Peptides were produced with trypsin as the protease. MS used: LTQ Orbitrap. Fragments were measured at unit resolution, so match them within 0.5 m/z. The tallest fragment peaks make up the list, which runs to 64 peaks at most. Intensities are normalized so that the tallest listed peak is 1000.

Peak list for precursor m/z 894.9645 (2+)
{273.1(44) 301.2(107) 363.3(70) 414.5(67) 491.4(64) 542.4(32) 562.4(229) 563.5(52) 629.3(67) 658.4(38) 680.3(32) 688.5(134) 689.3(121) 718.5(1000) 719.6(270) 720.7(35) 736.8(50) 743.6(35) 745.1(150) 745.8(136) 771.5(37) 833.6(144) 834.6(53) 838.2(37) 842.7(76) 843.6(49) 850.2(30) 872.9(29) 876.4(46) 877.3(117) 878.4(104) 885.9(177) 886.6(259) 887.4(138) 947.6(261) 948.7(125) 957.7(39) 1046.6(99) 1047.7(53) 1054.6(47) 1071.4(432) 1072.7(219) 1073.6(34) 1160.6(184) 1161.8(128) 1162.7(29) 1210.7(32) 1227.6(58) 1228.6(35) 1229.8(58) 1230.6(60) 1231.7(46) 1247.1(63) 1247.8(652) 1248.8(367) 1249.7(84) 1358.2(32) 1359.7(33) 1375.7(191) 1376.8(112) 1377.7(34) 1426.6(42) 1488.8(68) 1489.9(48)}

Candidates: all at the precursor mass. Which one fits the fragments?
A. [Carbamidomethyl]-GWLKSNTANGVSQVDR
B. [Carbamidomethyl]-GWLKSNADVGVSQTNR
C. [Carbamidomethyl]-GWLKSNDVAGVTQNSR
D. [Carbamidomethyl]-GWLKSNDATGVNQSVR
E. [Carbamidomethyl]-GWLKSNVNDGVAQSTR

[Carbamidomethyl]-GWLKSNVNDGVAQSTR, labeled E.

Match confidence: probable, 85%
Assigned peaks:
mz,ion
363.3,y3
491.4,y4
562.4,y5
718.5,y7
833.6,y8
947.6,y9
1046.6,y10
1160.6,y11
1247.8,y12
1375.7,y13
688.5,y13 2+
1488.8,y14
745.1,y14 2+
838.2,y15 2+
301.2,b2
542.4,b4
629.3,b5
743.6,b6
842.7,b7
1071.4,b9
1227.6,b11
1229.8,y12-H2O
1230.6,y12-NH3
1054.6,b9-NH3
1210.7,b11-NH3
273.1,a2
885.9,parent-H2O 2+
563.5,y5 isotope
719.6,y7 isotope
834.6,y8 isotope
843.6,b7 isotope
948.7,y9 isotope
1047.7,y10 isotope
1161.8,y11 isotope
1228.6,b11 isotope
1231.7,y12-NH3 isotope
1248.8,y12 isotope
1376.8,y13 isotope
1489.9,y14 isotope